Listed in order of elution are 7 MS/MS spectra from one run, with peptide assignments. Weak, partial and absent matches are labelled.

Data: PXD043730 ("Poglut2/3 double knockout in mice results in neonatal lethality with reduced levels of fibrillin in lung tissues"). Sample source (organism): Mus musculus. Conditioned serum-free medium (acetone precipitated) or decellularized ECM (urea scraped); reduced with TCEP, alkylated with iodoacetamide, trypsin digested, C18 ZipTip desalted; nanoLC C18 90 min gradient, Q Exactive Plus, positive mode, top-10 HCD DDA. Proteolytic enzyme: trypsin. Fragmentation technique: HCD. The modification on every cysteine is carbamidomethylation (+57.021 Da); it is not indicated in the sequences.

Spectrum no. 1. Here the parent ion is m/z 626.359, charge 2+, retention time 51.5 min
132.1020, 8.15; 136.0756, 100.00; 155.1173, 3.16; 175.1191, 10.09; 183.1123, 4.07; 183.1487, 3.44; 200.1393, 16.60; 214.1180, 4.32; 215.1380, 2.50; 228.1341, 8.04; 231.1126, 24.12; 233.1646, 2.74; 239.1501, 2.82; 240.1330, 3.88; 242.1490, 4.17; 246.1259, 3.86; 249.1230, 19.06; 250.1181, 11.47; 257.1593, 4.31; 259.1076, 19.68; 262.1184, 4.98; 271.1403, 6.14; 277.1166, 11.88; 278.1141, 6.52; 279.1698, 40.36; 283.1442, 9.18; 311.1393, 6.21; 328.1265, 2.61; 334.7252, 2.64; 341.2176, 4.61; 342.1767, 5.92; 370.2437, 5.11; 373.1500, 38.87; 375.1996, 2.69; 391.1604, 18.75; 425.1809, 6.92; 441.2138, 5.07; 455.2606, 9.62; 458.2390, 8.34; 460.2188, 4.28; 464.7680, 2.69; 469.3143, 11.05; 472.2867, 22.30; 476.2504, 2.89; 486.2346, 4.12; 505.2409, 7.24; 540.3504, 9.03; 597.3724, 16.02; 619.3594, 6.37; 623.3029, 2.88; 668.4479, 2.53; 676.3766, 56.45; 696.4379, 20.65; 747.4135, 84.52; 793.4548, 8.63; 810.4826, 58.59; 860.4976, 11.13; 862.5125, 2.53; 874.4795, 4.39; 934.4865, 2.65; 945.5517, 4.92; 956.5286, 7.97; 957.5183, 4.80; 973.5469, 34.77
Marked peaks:
  132.1020 y1 +L
  279.1698 y2 +F
  257.1593 b2 +KQ
  370.2437 b3 +L
  469.3143 b4 +V
  540.3504 b5 +A
  597.3724 b6 +G
  696.4379 b7 +V
  810.4826 b8 +N
  973.5469 b9 +Y
  239.1501 b2-H2O
  240.1330 b2-NH3
  793.4548 b8-NH3
  956.5286 b9-NH3
  668.4479 a7
  945.5517 a9
  228.1341 internal VAG
  271.1403 internal GVN
  341.2176 internal QLV
  342.1767 internal AGVN
  425.1809 internal NYF
  136.0756 immonium Y
Candidate: KQLVAGVNYFL, confident
Modifications: none; Matched intensity: 44%; Observed mass: 1250.703 Da; Specificity: one end was not made by the enzyme

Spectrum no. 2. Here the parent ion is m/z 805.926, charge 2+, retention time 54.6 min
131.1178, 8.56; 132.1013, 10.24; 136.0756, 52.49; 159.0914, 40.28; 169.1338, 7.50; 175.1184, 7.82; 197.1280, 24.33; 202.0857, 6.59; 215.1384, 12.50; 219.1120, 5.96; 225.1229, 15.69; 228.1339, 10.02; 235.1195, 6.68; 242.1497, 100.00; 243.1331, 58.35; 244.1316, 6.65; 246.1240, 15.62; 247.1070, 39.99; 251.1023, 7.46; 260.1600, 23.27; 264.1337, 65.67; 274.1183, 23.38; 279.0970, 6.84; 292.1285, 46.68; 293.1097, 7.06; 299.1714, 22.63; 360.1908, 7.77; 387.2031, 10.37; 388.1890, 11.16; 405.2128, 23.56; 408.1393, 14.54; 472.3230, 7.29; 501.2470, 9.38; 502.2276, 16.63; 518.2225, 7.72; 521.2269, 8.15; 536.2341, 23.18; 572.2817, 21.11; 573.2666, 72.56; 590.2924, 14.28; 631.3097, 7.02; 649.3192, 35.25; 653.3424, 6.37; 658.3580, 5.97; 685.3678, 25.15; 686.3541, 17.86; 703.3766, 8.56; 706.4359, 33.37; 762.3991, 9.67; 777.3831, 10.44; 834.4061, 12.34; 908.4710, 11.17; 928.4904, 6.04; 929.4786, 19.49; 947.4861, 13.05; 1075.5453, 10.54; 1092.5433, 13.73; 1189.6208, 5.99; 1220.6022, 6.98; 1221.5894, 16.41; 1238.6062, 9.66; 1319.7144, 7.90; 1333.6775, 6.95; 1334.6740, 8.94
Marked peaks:
  132.1013 y1 +L
  260.1600 y2 +Q
  908.4710 y7
  1319.7144 y11
  292.1285 b2 +QY
  405.2128 b3 +I
  590.2924 b5 +NA
  703.3766 b6 +I
  1238.6062 b10
  242.1497 y2-H2O
  243.1331 y2-NH3
  274.1183 b2-H2O
  387.2031 b3-H2O
  388.1890 b3-NH3
  501.2470 b4-H2O
  502.2276 b4-NH3
  572.2817 b5-H2O
  573.2666 b5-NH3
  685.3678 b6-H2O
  686.3541 b6-NH3
  928.4904 b8-H2O
  929.4786 b8-NH3
  1092.5433 b9-NH3
  1220.6022 b10-H2O
  1333.6775 b11-H2O
  264.1337 a2
  228.1339 internal IN
  251.1023 internal DY-CO
  279.0970 internal DY
  299.1714 internal INA
  408.1393 internal DYE
  521.2269 internal DYEL
  536.2341 internal KDYE
  136.0756 immonium Y
  1334.6740 b11-H2O 13C
Candidate: QYINAIKDYELQL, confident
Modifications: none; Matched intensity: 67%; Observed mass: 1609.837 Da; Specificity: one end was not made by the enzyme

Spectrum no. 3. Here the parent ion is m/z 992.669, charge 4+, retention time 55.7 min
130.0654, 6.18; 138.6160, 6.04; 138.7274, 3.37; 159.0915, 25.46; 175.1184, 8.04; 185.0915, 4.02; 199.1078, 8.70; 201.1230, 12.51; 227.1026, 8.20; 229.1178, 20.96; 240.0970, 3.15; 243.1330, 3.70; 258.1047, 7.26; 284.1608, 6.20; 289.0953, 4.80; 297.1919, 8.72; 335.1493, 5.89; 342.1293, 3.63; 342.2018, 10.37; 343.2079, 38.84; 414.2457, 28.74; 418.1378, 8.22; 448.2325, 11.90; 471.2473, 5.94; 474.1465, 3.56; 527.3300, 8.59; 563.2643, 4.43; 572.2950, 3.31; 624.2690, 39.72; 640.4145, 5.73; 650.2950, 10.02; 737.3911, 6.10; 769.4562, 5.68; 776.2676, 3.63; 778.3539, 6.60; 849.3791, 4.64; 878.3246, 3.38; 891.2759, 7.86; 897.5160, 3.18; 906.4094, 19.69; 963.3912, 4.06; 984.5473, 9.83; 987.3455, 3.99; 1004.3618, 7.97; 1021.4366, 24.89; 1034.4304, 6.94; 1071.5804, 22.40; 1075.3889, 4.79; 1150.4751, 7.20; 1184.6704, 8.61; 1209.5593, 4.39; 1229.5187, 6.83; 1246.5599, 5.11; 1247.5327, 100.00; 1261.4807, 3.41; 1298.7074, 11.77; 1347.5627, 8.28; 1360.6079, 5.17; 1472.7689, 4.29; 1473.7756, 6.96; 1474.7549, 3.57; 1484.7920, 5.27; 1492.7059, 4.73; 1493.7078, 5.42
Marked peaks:
  175.1184 y1 +R
  335.1493 y2 +C
  448.2325 y3 +I
  563.2643 y4 +D
  650.2950 y5 +S
  778.3539 y6 +Q
  849.3791 y7 +A
  906.4094 y8 +G
  1021.4366 y9 +N[Deamidated]
  1150.4751 y10 +E
  1247.5327 y11 +P
  624.2690 y11 2+
  1360.6079 y12 +I
  229.1178 b2 +DL
  342.2018 b3 +I
  471.2473 b4 +E
  572.2950 b5 +T
  963.3912 b8 +CCA
  1034.4304 b9 +A
  1347.5627 b12 +GQQ
  1229.5187 y11-H2O
  201.1230 a2
  199.1078 internal PE-CO
  227.1026 internal PE
  243.1330 internal IE
  289.0953 internal CQ
  342.1293 internal PEN[Deamidated]
  418.1378 internal ECQ
  474.1465 internal DNDE
  159.0915 immonium W
Candidate: DLIETCCAAGQQWAIDNDECQEIPEN[Deamidated]GAQSDICR, confident
Modifications: deamidation on N26; Matched intensity: 59%; Observed mass: 3966.647 Da

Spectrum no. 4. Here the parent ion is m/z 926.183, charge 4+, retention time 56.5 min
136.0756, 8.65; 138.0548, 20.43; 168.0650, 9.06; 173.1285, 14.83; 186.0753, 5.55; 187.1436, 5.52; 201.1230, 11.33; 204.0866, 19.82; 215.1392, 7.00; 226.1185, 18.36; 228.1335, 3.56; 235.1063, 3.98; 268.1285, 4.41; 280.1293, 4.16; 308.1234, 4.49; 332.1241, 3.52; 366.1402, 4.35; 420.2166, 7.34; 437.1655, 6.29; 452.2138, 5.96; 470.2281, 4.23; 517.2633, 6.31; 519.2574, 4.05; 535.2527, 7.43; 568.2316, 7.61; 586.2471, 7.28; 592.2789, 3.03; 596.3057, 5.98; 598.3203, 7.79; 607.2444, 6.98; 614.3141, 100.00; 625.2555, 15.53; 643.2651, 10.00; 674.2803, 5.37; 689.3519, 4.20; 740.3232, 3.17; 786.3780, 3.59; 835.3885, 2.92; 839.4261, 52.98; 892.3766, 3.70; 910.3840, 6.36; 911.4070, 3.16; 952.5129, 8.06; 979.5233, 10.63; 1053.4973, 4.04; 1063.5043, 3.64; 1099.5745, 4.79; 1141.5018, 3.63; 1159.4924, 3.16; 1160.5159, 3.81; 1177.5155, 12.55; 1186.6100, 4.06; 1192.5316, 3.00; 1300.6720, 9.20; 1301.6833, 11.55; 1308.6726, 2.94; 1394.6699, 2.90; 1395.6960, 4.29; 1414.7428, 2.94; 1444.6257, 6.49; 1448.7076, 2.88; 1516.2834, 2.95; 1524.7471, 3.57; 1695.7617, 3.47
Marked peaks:
  517.2633 y4
  614.3141 y5 +P
  839.4261 y7 +PQ
  420.2166 y7 2+
  952.5129 y8 +L
  1099.5745 y9 +F
  1186.6100 y10 +S
  1448.7076 y12 +DF
  586.2471 b7
  643.2651 b8 +G
  740.3232 b9 +P
  910.3840 b11 +P[Oxidation]G
  1177.5155 b14 +PP[Oxidation]G
  1444.6257 b17 +P[Oxidation]PG
  1695.7617 b20 +PPG
  596.3057 y5-H2O
  568.2316 b7-H2O
  625.2555 b8-H2O
  892.3766 b11-H2O
  1159.4924 b14-H2O
  226.1185 internal PQ
  235.1063 internal FS
  268.1285 internal GPP[Oxidation]
  519.2574 internal P[Oxidation]PGPPG
  535.2527 internal PP[Oxidation]GPP[Oxidation]G
  136.0756 immonium Y
Candidate: TGDSGPAGPP[Oxidation]GPP[Oxidation]GP[Oxidation]PGPPGPPSGGYDFSFLPQPP[Oxidation]QEK, doubtful; or TGDSGPAGPP[Oxidation]GP[Oxidation]PGPP[Oxidation]GPPGPPSGGYDFSFLPQPP[Oxidation]QEK, doubtful
Observed mass: 3700.703 Da

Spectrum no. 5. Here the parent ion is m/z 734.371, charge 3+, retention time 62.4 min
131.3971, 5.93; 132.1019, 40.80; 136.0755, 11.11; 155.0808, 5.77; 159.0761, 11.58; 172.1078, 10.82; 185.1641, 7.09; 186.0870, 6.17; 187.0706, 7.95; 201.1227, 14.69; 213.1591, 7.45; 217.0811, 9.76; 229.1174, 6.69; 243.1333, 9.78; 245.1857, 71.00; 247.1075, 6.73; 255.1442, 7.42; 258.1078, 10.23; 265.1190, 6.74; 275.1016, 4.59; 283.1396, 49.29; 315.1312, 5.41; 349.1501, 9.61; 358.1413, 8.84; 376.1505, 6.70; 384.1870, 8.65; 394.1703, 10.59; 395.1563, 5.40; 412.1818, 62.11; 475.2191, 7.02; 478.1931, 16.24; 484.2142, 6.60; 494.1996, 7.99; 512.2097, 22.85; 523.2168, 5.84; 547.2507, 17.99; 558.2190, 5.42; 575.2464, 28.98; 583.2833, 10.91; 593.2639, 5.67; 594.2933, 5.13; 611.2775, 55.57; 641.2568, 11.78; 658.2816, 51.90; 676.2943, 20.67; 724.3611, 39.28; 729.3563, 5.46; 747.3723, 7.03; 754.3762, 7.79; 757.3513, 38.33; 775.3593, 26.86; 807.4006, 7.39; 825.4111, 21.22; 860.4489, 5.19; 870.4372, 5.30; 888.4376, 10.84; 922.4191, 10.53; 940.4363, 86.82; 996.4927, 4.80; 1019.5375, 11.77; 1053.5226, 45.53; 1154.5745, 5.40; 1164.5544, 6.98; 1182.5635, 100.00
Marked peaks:
  132.1019 y1 +L
  245.1857 y2 +L
  1019.5375 y9
  187.0706 b2 +DA
  512.2097 b5 +TSH
  611.2775 b6 +V
  724.3611 b7 +L
  825.4111 b8 +T
  940.4363 b9 +D
  1053.5226 b10 +L
  1182.5635 b11 +E
  494.1996 b5-H2O
  593.2639 b6-H2O
  807.4006 b8-H2O
  922.4191 b9-H2O
  1164.5544 b11-H2O
  159.0761 a2
  484.2142 a5
  583.2833 a6
  1154.5745 a11
  155.0808 internal PG
  185.1641 internal VL-CO
  186.0870 internal GQ
  201.1227 internal TV
  213.1591 internal VL
  217.0811 internal TD
  229.1174 internal DL
  243.1333 internal LE
  247.1075 internal YT-H2O
  258.1078 internal QE
  265.1190 internal YT
  283.1396 internal PGQ
  315.1312 internal GQE
  412.1818 internal EPGQ
  478.1931 internal GQEY
  575.2464 internal PGQEY
  676.2943 internal PGQEYT
  136.0755 immonium Y
Candidate: DATSHVLTDLEPGQEYTVLL, confident
Modifications: none; Matched intensity: 74%; Observed mass: 2200.091 Da; Specificity: one end was not made by the enzyme

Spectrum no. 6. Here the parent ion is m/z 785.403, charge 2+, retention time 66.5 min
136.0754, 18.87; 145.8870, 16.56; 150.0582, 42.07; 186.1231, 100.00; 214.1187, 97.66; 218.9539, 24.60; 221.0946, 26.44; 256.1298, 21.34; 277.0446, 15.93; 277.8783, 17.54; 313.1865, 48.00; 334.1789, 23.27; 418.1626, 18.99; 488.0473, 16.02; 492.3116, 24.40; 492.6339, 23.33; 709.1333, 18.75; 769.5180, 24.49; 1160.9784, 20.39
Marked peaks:
  150.0582 y1 +M
  221.0946 y2 +A
  334.1789 y3 +L
  214.1187 b2 +NV
  313.1865 b3 +V
  186.1231 a2
  136.0754 immonium Y
Candidate: NVVFSPYGVSSVLAM, fairly confident
Modifications: none; Matched intensity: 60%; Observed mass: 1568.791 Da; Specificity: one end was not made by the enzyme

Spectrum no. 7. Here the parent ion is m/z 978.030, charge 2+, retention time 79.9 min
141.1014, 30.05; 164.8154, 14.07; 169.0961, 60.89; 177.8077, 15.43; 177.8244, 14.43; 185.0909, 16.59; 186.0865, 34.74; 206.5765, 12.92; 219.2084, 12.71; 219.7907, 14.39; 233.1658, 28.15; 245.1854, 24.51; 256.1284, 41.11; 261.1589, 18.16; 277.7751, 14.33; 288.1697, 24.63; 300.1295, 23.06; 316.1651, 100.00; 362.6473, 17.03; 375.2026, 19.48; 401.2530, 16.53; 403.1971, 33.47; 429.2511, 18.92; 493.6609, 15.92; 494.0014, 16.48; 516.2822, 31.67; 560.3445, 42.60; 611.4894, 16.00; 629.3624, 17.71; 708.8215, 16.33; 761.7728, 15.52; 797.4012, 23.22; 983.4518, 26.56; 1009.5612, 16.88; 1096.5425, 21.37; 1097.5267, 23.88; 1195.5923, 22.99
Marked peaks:
  245.1854 y2 +IL
  560.3445 y5 +PAF
  186.0865 b2 +NA
  300.1295 b3 +N
  983.4518 b9
  1195.5923 b11 +IV
  629.3624 y6-H2O
  256.1284 internal SPA
  316.1651 internal PAF
  403.1971 internal SPAF
  429.2511 internal PAFI
Candidate: NANPSELEQIVLSPAFIL, fairly confident
Modifications: none; Matched intensity: 42%; Observed mass: 1954.045 Da; Specificity: one end was not made by the enzyme